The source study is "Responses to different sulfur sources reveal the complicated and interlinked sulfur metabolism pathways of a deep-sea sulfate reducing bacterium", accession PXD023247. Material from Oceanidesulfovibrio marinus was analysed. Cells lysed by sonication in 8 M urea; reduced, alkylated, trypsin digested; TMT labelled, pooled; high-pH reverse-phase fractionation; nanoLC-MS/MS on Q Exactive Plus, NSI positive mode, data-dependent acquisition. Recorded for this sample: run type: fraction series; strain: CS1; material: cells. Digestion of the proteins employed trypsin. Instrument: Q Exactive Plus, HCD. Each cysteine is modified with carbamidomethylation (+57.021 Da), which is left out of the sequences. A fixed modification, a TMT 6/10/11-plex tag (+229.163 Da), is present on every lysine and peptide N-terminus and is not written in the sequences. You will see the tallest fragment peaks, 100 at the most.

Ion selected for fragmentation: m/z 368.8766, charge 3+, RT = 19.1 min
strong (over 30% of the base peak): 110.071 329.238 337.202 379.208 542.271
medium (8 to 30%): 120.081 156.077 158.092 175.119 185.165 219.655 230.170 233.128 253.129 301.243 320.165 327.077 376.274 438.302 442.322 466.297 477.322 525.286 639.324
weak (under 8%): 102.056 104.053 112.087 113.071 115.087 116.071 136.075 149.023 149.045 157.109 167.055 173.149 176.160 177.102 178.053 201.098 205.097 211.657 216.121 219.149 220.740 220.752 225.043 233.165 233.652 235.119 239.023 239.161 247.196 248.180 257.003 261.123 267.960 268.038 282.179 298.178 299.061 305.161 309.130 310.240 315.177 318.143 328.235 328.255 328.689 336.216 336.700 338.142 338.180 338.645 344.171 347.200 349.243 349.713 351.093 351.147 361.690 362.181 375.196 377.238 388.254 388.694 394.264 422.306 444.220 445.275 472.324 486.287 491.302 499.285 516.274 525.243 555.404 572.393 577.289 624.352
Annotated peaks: 175.119 is y1 +R | 379.208 is y3 +GF | 542.271 is y4 +Y | 639.324 is y5 +P | 320.165 is y5++ | 388.694 is y6++ +H | 329.238 is b1 +V | 466.297 is b2 +H | 233.652 is b2++ | 282.179 is b3++ +P | 157.109 is y1-H2O | 158.092 is y1-NH3 | 305.161 is y2-NH3 | 362.181 is y3-NH3 | 525.243 is y4-NH3 | 301.243 is a1 | 438.302 is a2 | 177.102 is int GF-CO | 205.097 is int GF | 233.128 is int PY-CO | 235.119 is int HP | 261.123 is int PY | 318.143 is int PYG | 110.071 is Imm-H | 112.087 is Imm-R-NH3 | 120.081 is Imm-F | 136.075 is Imm-Y | 230.170 is intact tag
Peptide matches:
1. VHPYGFR: 0.95
PTMs: only the fixed ones; Explained intensity: 53%; Bond coverage: 5 of 6; From protein: Small ribosomal subunit protein uS3 (rpsC, A0A6P1ZF95); Residues: 5-11; Taxon: Oceanidesulfovibrio marinus; Neutral mass: 1103.608 Da